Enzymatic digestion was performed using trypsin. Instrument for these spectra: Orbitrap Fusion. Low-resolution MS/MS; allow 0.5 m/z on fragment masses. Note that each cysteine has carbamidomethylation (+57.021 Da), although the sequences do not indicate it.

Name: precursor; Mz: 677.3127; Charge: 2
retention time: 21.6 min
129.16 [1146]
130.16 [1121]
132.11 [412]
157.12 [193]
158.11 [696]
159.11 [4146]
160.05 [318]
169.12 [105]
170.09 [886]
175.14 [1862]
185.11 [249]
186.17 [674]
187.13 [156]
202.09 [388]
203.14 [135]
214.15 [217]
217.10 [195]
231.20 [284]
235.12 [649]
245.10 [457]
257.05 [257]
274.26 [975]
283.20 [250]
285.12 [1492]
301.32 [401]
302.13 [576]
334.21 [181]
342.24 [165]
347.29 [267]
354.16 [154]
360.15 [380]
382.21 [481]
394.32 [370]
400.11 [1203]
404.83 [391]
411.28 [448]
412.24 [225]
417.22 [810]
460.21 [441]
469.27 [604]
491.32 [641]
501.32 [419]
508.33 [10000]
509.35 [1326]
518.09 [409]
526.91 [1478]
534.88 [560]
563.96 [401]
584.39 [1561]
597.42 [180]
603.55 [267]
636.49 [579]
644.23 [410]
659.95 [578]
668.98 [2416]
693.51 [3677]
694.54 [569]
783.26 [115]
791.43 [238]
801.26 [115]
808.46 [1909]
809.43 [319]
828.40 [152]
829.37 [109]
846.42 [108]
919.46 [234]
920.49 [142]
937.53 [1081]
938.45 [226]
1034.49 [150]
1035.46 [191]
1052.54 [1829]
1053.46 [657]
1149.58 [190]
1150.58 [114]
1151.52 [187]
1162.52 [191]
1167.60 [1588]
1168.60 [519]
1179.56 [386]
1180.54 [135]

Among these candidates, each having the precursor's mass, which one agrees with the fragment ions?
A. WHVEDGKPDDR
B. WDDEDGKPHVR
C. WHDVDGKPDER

Best fit: B
Series b and y, matched ions: 6 for A, 19 for B and 5 for C.

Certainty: 0.99
Peak assignments:
mz,ion
158.11,y1-NH3+
175.14,y1+
274.26,y2+
285.12,b2-NH3+
302.13,b2+
347.29,y6++
394.32,y3-NH3+
404.83,y7++
411.28,y3+
417.22,b3+
469.27,y8++
491.32,y4-NH3+
508.33,y4+
509.35,y4+ M+1
526.91,y9++
584.39,y10++
636.49,y5+
693.51,y6+
694.54,y6+ M+1
791.43,y7-NH3+
808.46,y7+
809.43,y7+ M+1
828.40,b7-H2O+
846.42,b7+
919.46,y8-H2O+
937.53,y8+
938.45,y8+ M+1
1052.54,y9+
1053.46,y9+ M+1
1167.60,y10+
1168.60,y10+ M+1
1179.56,b10+
1180.54,b10+ M+1